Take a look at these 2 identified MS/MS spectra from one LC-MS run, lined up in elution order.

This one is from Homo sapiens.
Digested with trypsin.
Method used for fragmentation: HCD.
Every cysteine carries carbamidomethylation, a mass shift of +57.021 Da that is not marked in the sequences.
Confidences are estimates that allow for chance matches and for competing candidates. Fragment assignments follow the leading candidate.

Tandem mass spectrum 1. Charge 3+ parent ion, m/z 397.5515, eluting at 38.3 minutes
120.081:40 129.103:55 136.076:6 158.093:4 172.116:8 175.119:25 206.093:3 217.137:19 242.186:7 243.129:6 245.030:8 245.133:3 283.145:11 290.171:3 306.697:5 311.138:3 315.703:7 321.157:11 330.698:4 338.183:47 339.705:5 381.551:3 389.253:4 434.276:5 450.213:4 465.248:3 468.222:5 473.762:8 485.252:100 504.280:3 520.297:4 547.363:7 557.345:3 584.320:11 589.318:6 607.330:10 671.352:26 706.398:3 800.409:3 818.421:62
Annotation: 175.119 -> y1+; 338.183 -> y2+; 485.252 -> y3+; 243.129 -> y3++; 584.320 -> y4+; 671.352 -> y5+; 818.421 -> y6+; 473.762 -> y7++; 245.133 -> b2+; 520.297 -> b4+; 607.330 -> b5+; 706.398 -> b6+; 158.093 -> y1-NH3+; 321.157 -> y2-NH3+; 468.222 -> y3-NH3+; 800.409 -> y6-H2O+; 465.248 -> y7-NH3++; 589.318 -> b5-H2O+; 217.137 -> a2+; 242.186 -> internal LK; 283.145 -> internal FY-CO; 311.138 -> internal FY; 389.253 -> internal LKF; 120.081 -> Imm-F; 136.076 -> Imm-Y
What it could be:
1) MLKFSVFYR (confidence 99%)
Formula: C58H87N13O12S | Stretches of unproven order: M1-L2

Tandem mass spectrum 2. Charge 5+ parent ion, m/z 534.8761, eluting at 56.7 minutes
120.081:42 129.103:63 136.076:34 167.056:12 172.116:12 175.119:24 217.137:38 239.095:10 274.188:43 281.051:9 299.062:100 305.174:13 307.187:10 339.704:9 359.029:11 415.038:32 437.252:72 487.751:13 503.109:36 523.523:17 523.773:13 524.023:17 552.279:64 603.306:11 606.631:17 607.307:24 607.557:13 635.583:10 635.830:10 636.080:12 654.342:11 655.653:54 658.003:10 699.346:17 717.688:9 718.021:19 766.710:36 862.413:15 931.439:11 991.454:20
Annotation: 175.119 -> y1+; 274.188 -> y2+; 437.252 -> y3+; 552.279 -> y4+; 699.346 -> y5+; 862.413 -> y6+; 991.454 -> y7+; 606.631 -> y13+++; 655.653 -> y14+++; 717.688 -> y16+++; 766.710 -> y17+++; 658.003 -> b15+++; 217.137 -> a2+; 120.081 -> Imm-F; 136.076 -> Imm-Y; 718.021 -> y16+++ isotope
What it could be:
1) MLKFSVFYRNQHKEYFDYVR (confidence 90%)
Formula: C126H180N32O31S | Stretches of unproven order: M1-K3, S5-V6, Y8-K13